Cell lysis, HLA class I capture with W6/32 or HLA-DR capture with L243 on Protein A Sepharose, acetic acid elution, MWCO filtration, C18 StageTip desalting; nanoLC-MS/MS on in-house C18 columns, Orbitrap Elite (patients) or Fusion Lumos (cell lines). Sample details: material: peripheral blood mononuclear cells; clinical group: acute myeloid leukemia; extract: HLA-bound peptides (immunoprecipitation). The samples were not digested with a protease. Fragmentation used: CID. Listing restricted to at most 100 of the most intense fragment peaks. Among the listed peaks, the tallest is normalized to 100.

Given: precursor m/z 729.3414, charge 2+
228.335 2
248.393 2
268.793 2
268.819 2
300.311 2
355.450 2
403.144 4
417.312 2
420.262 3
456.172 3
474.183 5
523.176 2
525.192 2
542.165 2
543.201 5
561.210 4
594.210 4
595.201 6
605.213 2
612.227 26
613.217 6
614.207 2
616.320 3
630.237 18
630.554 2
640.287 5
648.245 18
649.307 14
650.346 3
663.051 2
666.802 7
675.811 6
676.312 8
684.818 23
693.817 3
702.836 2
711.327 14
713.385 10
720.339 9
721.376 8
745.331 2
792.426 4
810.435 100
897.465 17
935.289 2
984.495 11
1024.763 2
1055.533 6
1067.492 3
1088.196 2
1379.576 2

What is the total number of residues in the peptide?
The peptide is 15 residues long.

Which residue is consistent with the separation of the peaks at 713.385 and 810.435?
The residue matching the gap of 97.050 is proline (P), residue mass 97.053.

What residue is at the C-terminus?
The residue is alanine (A).

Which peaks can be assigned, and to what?
616.320 → y6
713.385 → y7
810.435 → y8
897.465 → y9
984.495 → y10
1055.533 → y11
403.144 → b4
474.183 → b5
561.210 → b6
648.245 → b7
1067.492 → b11
649.307 → b13^2
684.818 → b14^2
792.426 → y8-H2O
456.172 → b5-H2O
543.201 → b6-H2O
630.237 → b7-H2O
640.287 → b13-H2O^2
675.811 → b14-H2O^2
676.312 → b14-NH3^2
720.339 → p-H2O^2
420.262 → int PPPK
650.346 → int PPPKTE

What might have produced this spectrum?
TGEDASSPPPKTEAA (prob. 99%)

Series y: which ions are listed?
y6, y7, y8, y9, y10 and y11.

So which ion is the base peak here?
m/z: 810.435 | Ion: y8 | Description: the last 8 residues (PPPKTEAA), charge 1+

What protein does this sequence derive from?
Synaptic vesicle membrane protein VAT-1 homolog (VAT1, Q99536), residues 12 to 26.

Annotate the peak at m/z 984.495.
At m/z 984.495: y10, corresponding to the last 10 residues (SSPPPKTEAA), charge 1+.